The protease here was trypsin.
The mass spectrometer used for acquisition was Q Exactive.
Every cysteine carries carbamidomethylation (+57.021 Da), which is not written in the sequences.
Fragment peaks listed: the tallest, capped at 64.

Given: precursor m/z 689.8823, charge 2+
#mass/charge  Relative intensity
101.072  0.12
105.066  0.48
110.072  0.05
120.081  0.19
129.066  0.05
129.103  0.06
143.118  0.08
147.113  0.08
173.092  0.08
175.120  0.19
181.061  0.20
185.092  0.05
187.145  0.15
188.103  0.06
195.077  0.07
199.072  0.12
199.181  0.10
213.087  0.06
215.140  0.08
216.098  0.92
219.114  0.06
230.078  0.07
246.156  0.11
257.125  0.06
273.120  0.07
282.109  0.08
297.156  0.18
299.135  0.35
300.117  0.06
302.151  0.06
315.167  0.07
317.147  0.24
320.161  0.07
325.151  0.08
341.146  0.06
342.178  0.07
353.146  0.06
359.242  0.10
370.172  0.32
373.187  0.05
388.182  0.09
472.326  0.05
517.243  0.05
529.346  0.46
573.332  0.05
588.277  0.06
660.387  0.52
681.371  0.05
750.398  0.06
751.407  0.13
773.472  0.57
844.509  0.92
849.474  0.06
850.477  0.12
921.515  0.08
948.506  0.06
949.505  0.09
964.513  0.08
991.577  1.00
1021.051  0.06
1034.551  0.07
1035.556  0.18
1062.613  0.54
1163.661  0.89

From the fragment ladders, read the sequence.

Precursor (2+) at m/z 689.8823: neutral mass 1377.750 Da.

Starting from water plus a proton (19.018), the y series reads from the C-terminus:
y1 175.120: +156.102 = R
y2 246.156: +71.036 = A
y3 359.242: +113.086 = L/I
y4 472.326: +113.084 = L/I
y5 529.346: +57.020 = G
y6 660.387: +131.041 = M
y7 773.472: +113.085 = L/I
y8 844.509: +71.037 = A
y9 991.577: +147.068 = F
y10 1062.613: +71.036 = A
y11 1163.661: +101.048 = T
Gap between the last y ion and the whole peptide (MH+): 215.10 = a gap that may be N + T, or Q + S (this step gives no order)

The b series goes from the N-terminus, and its starting value is a proton (1.007):
b2 216.098: +215.091 = a gap that may be N + T, or Q + S (this step gives no order)
b3 317.147: +101.049 = T
b4 388.182: +71.035 = A

Result: [gap 215.091]TAFALMGLLAR, incomplete where a mass is shown. Each L may be isoleucine.

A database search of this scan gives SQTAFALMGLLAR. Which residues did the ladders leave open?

SQ weighs 215.091, for the gap of 215.091.
The whole peptide comes to 1377.744 Da, against 1377.750 measured.

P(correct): 0.99
Assigned peaks: 991.577 -> y9, 216.098 -> b2, 844.509 -> y8, 1163.661 -> y11, 773.472 -> y7, 1062.613 -> y10, 660.387 -> y6, 529.346 -> y5, 299.135 -> b3-18, 370.172 -> b4-18, 317.147 -> b3, 175.120 -> y1, 120.081 -> imm. F, 199.072 -> b2-17, 101.072 -> imm. Q, 246.156 -> y2, 359.242 -> y3, 388.182 -> b4, 173.092 -> internal TA, 320.161 -> internal TAF, 302.151 -> internal LMG, 219.114 -> internal AF, 588.277 -> b6-18, 188.103 -> a2, 300.117 -> b3-17, 472.326 -> y4, 573.332 -> y11-18(2+), 517.243 -> b5-18, 373.187 -> internal ALMG, 681.371 -> prec-17(2+)